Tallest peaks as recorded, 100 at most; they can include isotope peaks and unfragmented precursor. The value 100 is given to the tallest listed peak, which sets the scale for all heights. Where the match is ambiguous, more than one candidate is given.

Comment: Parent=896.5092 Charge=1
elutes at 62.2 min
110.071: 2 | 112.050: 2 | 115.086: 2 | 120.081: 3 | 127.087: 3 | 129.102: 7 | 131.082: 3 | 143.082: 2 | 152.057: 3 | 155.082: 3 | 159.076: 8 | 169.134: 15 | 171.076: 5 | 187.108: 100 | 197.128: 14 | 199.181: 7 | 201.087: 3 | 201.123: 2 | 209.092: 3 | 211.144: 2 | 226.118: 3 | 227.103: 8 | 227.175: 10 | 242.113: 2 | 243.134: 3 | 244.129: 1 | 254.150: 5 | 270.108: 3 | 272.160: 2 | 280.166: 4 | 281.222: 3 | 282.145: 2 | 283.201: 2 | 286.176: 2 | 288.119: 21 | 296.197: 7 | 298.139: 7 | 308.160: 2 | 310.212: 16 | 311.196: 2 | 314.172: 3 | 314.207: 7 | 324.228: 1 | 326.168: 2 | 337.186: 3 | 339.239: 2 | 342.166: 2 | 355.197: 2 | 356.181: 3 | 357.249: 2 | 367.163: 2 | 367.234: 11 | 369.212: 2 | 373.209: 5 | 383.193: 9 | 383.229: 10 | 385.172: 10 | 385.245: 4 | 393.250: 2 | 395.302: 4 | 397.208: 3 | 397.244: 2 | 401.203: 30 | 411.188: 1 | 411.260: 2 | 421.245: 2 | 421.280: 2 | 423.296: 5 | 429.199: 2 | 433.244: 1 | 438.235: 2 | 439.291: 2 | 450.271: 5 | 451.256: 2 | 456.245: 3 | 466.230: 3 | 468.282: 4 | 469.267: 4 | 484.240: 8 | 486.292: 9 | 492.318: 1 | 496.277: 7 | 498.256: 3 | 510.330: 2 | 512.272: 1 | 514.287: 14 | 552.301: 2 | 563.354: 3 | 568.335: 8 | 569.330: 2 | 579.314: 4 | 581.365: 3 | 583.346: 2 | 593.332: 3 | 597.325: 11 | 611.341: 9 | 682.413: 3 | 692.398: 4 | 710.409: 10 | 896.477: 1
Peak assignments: y2 +PA at 187.11, y3 +V at 286.18, y4 +P at 383.23, y5 +E at 512.27, b2 +LL at 227.18, b3 +S at 314.21, b4 +A at 385.25, b5 +E at 514.29, b6 +P at 611.34, b7 +V at 710.41, b4-H2O at 367.23, b5-H2O at 496.28, b6-H2O at 593.33, b7-H2O at 692.40, a2 at 199.18, a4 at 357.25, a5 at 486.29, a6 at 583.35, a7 at 682.41, int. LSA-H2O at 254.15, int. SAE-H2O at 270.11, int. LSA at 272.16, int. SAE at 288.12, int. AEP at 298.14, int. EPV-H2O at 308.16, int. EPV at 326.17, int. SAEP at 385.17, int. AEPV at 397.21, int. LSAE at 401.20
Candidate: LLSAEPVPA
Certainty: high
Cleavages seen: 6 of 8
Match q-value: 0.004
Taxon: Homo sapiens
Observed mass: 895.502 Da

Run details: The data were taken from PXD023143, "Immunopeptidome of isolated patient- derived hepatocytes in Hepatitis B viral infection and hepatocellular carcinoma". Species sampled: Homo sapiens. Experimental condition: extract: HLA-I bound peptides (immunoprecipitation). Measurement was carried out with no protease digestion. Which instrument and fragmentation? Orbitrap Fusion Lumos and HCD.